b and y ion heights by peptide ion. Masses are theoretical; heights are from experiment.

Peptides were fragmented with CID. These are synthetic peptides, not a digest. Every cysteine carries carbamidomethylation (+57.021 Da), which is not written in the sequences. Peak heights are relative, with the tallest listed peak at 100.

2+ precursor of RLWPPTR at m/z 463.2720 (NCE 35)
```text
175.119 = 71 y(1)+
235.640 = 8 y(4)++
270.192 = 12 b(2)+
276.167 = 4 y(2)+
277.166 = 8 b(4)++
373.219 = 8 y(3)+
376.216 = 33 b(6)++
385.221 = 8 y(6)++
456.272 = 100 b(3)+
470.272 = 54 y(4)+
553.325 = 12 b(4)+
650.377 = 4 b(5)+
656.352 = 54 y(5)+
751.425 = 79 b(6)+
769.436 = 71 y(6)+
```

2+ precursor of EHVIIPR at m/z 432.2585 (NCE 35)
```text
175.119 = 3 y(1)+
249.674 = 12 y(4)++
267.109 = 43 b(2)+
272.172 = 56 y(2)+
366.177 = 55 b(3)+
367.737 = 25 y(6)++
385.256 = 66 y(3)+
479.261 = 6 b(4)+
498.340 = 97 y(4)+
592.345 = 5 b(5)+
597.408 = 100 y(5)+
```

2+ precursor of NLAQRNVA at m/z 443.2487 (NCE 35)
```text
189.123 = 1 y(2)+
228.134 = 27 b(2)+
299.171 = 12 b(3)+
329.685 = 2 y(6)++
349.191 = 4 b(6)++
386.227 = 5 y(7)++
398.725 = 100 b(7)++
427.230 = 4 b(4)+
459.267 = 7 y(4)+
583.331 = 3 b(5)+
587.326 = 22 y(5)+
658.363 = 59 y(6)+
697.374 = 6 b(6)+
```

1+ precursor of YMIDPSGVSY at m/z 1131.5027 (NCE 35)
```text
523.222 = 4 b(4)+
609.288 = 42 y(6)+
707.307 = 4 b(6)+
724.315 = 14 y(7)+
764.328 = 7 b(7)+
837.399 = 8 y(8)+
863.397 = 100 b(8)+
950.429 = 30 b(9)+
968.439 = 1 y(9)+
```

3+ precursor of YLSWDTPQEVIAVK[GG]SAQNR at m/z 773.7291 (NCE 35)
```text
277.155 = 16 b(2)+
289.162 = 3 y(2)+
364.187 = 10 b(3)+
409.217 = 3 y(6)++
417.220 = 6 y(3)+
458.752 = 5 y(7)++
488.258 = 10 y(4)+
494.270 = 7 y(8)++
550.266 = 6 b(4)+
575.290 = 27 y(5)+
600.346 = 3 y(10)++
665.293 = 11 b(5)+
728.897 = 3 y(12)++
766.341 = 1 b(6)+
777.423 = 9 y(13)++
817.427 = 23 y(6)+
827.947 = 36 y(14)++
863.393 = 2 b(7)+
872.949 = 2 b(14)++
885.461 = 48 y(15)++
916.496 = 10 y(7)+
951.983 = 2 b(16)++
978.500 = 23 y(16)++
987.533 = 15 y(8)+
991.452 = 2 b(8)+
1016.013 = 2 b(17)++
1022.016 = 100 y(17)++
1073.034 = 2 b(18)++
1078.558 = 3 y(18)++
1100.617 = 7 y(9)+
1120.495 = 2 b(9)+
1199.686 = 2 y(10)+
1219.563 = 3 b(10)+
1328.728 = 1 y(11)+
1332.647 = 2 b(11)+
1403.684 = 1 b(12)+
1502.753 = 1 b(13)+
```

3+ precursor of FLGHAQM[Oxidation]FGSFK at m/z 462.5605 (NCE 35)
```text
261.160 = 13 b(2)+
327.672 = 1 b(6)++
366.673 = 2 y(6)++
401.189 = 5 b(7)++
430.702 = 1 y(7)++
438.235 = 7 y(4)+
455.240 = 1 b(4)+
474.723 = 1 b(8)++
534.750 = 1 y(9)++
546.750 = 2 b(10)++
563.261 = 100 y(10)++
585.303 = 8 y(5)+
620.284 = 24 b(11)++
654.336 = 2 b(6)+
732.339 = 4 y(6)+
801.371 = 1 b(7)+
931.434 = 3 y(8)+
```

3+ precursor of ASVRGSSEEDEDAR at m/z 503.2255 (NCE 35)
```text
159.076 = 5 b(2)+
175.119 = 9 y(1)+
181.095 = 2 y(3)++
245.616 = 6 y(4)++
246.156 = 51 y(2)+
258.145 = 2 b(3)+
279.653 = 2 b(6)++
303.130 = 12 y(5)++
323.169 = 2 b(7)++
361.183 = 40 y(3)+
367.651 = 11 y(6)++
387.691 = 38 b(8)++
414.246 = 14 b(4)+
432.173 = 9 y(7)++
452.212 = 68 b(9)++
471.267 = 18 b(5)+
475.689 = 11 y(8)++
490.226 = 42 y(4)+
509.725 = 11 b(10)++
547.715 = 5 y(10)++
558.299 = 20 b(6)+
574.247 = 26 b(11)++
605.253 = 100 y(5)+
625.766 = 25 y(11)++
631.760 = 62 b(12)++
645.331 = 22 b(7)+
667.279 = 6 b(13)++
675.300 = 52 y(12)++
718.816 = 12 y(13)++
734.295 = 45 y(6)+
774.374 = 37 b(8)+
863.338 = 3 y(7)+
903.417 = 12 b(9)+
1018.444 = 2 b(10)+
```